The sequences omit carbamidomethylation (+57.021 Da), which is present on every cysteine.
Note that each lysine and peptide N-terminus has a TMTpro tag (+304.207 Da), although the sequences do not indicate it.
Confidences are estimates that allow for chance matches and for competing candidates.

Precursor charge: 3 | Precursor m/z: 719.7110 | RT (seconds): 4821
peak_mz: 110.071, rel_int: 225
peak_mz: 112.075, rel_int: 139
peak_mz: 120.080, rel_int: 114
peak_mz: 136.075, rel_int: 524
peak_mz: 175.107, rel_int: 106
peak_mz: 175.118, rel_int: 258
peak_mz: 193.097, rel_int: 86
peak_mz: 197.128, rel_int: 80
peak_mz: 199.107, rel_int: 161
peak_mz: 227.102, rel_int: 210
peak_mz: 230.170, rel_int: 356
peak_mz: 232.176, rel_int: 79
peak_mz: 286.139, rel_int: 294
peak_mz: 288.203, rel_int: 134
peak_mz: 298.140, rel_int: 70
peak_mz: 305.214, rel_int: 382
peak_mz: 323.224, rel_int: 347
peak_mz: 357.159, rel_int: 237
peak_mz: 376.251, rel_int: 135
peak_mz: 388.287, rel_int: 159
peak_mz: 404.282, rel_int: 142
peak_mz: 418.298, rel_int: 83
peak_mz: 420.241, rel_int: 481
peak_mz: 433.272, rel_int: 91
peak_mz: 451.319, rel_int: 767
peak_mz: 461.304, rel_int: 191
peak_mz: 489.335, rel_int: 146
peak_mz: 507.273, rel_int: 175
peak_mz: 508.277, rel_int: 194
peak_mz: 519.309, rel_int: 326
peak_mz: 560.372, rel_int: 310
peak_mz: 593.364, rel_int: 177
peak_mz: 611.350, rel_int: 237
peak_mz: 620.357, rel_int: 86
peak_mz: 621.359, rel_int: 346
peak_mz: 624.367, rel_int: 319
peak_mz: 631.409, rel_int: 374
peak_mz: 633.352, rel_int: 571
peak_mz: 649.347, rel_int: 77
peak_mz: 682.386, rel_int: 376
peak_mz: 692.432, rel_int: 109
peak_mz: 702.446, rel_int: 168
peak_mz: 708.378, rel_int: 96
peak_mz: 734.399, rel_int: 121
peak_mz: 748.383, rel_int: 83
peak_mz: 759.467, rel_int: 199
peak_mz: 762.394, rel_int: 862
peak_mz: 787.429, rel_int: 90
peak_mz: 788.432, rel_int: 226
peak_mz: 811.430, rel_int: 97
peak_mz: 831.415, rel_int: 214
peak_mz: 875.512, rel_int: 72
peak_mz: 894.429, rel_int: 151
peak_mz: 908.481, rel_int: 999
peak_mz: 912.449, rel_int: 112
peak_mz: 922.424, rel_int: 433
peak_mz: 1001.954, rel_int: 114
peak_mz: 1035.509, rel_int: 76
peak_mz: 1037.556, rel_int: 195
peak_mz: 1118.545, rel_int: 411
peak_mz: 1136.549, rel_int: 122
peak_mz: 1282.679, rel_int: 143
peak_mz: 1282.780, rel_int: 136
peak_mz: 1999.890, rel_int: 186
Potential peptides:
* DVNECLTIPEACK (secure, 99%)
Modified residues: only the fixed ones
Molecular formula: C79[13C]14H155N19[15N]4O30S2
Calculated mass: 2156.1103 Da
Precursor error: +0.4 ppm
Backbone bonds with an ion: 12 of 12
Protein match: EGF-containing fibulin-like extracellular matrix protein 2 (Efemp2, Q9WVJ9)
Species: Mus musculus
Fragment assignments: 908.48 = y5; 762.39 = b4; 451.32 = y1; 633.35 = b3; 420.24 = b1; 922.42 = b5; 1118.55 = b7-H2O; 305.21 = intact tag; 682.39 = y3; 519.31 = b2; 611.35 = y2; 894.43 = a5; 1136.55 = b7; 734.40 = a4; 811.43 = y4; 1035.51 = b6; 298.14 = int(PEA)

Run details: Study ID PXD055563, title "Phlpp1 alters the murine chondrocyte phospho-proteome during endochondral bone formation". Biological source: Mus musculus. Digestion protease: trypsin. The instrument used was Orbitrap Fusion Lumos.